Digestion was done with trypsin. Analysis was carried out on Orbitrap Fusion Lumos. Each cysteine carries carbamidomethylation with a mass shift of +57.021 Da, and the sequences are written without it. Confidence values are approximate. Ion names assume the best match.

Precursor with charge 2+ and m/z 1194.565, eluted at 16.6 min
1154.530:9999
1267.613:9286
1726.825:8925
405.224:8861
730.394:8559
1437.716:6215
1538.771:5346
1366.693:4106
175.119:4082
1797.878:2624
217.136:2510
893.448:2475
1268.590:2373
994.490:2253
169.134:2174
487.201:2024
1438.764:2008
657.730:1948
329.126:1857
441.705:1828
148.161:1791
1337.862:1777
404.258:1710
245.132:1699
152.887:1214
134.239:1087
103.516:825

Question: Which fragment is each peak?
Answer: 175.12 [y1], 405.22 [y3], 730.39 [y6], 893.45 [y7], 994.49 [y8], 1154.53 [y9], 1267.61 [y10], 1366.69 [y11], 1437.72 [y12], 1538.77 [y13], 1726.83 [y15], 1797.88 [y16], 245.13 [b2], 217.14 [a2]

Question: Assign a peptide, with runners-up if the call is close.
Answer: LMAGSMAGMTAVICTYPLDMVR
Estimated confidence: firm

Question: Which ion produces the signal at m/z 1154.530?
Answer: The m/z 1154.530 peak is y9, meaning the last 9 residues (CTYPLDMVR), charge 1+.